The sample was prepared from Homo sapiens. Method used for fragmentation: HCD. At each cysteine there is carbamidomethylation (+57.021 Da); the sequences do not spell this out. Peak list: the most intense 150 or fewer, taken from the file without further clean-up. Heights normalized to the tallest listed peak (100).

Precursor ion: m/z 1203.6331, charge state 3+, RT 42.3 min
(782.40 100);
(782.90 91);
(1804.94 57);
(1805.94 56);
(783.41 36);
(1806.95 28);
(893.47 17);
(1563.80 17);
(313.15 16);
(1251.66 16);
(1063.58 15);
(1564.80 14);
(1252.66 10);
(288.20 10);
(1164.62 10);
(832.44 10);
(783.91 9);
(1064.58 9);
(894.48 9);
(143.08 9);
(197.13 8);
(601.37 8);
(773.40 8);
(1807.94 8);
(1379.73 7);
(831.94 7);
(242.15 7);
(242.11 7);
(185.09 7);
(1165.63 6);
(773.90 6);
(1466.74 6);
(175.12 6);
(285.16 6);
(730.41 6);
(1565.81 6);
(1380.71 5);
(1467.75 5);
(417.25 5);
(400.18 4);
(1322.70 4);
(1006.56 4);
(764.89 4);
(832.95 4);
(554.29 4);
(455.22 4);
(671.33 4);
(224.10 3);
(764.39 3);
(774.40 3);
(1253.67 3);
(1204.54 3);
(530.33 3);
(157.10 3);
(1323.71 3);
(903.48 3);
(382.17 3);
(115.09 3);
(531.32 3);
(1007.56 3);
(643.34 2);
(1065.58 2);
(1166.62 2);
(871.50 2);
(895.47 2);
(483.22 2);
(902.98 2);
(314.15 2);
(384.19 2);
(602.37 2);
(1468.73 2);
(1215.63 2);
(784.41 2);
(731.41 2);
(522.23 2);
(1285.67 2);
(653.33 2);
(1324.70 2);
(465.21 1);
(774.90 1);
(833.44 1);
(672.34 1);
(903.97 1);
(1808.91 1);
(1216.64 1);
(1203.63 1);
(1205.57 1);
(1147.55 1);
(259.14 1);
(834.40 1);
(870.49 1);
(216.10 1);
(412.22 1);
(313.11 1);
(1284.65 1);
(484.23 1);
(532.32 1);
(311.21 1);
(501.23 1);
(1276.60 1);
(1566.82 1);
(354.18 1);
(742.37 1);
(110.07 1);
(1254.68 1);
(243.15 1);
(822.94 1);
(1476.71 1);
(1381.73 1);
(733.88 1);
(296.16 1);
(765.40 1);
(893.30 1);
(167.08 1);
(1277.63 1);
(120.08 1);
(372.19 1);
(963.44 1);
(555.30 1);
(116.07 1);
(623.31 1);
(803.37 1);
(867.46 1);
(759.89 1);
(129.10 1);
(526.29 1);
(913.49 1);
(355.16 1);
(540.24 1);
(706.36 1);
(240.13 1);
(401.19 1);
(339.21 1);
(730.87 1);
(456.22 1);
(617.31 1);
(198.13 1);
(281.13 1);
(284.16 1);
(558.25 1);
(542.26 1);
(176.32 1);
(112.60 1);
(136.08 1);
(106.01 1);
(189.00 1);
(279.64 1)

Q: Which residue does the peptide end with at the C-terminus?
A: Arginine (R)

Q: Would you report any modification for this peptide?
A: No modification to report.

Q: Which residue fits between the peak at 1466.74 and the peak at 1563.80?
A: With a residue mass of 97.05, proline (P) matches the gap of 97.06.

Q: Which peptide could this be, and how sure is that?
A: NPTVEVDLFTSKGLFRAAVPSGASTGIYEALELR
Confidence: confident

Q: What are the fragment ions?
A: 115.09: AA-CO internal; 120.08: Imm-F; 136.08: Imm-Y; 143.08: AA internal; 157.10: PS-CO internal; 167.08: PS-H2O internal; 175.12: y1; 185.09: PS internal; 197.13: VP internal; 198.13: VP internal iso1; 216.10: SGA internal; 224.10: PSG-H2O internal; 242.11: PSG internal; 242.15: AAV internal; 243.15: AAV internal iso1; 284.16: VPS internal; 285.16: a3; 288.20: y2; 313.15: b3; 314.15: b3 iso1; 400.18: PSGAS internal; 401.19: PSGAS internal iso1; 412.22: b4; 417.25: y3; 501.23: PSGAST internal; 526.29: PTVEV internal; 530.33: y4; 601.37: y5; 602.37: y5 iso1; 623.31: b6-NH3; 730.41: y6; 731.41: y6 iso1; 733.88: y14(2+); 773.40: y15-H2O(2+); 773.90: y15-H2O(2+) iso1; 774.40: y15-H2O(2+) iso2; 774.90: y15-H2O(2+) iso3; 782.40: y15(2+); 782.90: y15(2+) iso1; 783.41: y15(2+) iso2; 783.91: y15(2+) iso3; 822.94: y16-H2O(2+); 831.94: y16(2+); 832.44: y16(2+) iso1; 832.95: y16(2+) iso2; 867.46: y17(2+); 893.47: y7; 894.48: y7 iso1; 895.47: y7 iso2; 902.98: b16(2+); 903.48: b16(2+) iso1; 903.97: b16(2+) iso2; 1006.56: y8; 1007.56: y8 iso1; 1063.58: y9; 1064.58: y9 iso1; 1164.62: y10; 1165.63: y33(3+); 1251.66: y11; 1252.66: y11 iso1; 1253.67: y11 iso2; 1254.68: y11 iso3; 1322.70: y12; 1323.71: y12 iso1; 1324.70: y12 iso2; 1379.73: y13; 1466.74: y14; 1467.75: y14 iso1; 1563.80: y15; 1564.80: y15 iso1; 1565.81: y15 iso2; 1566.82: y15 iso3; 1804.94: b16; 1805.94: b16 iso1; 1806.95: b16 iso2; 1807.94: b16 iso3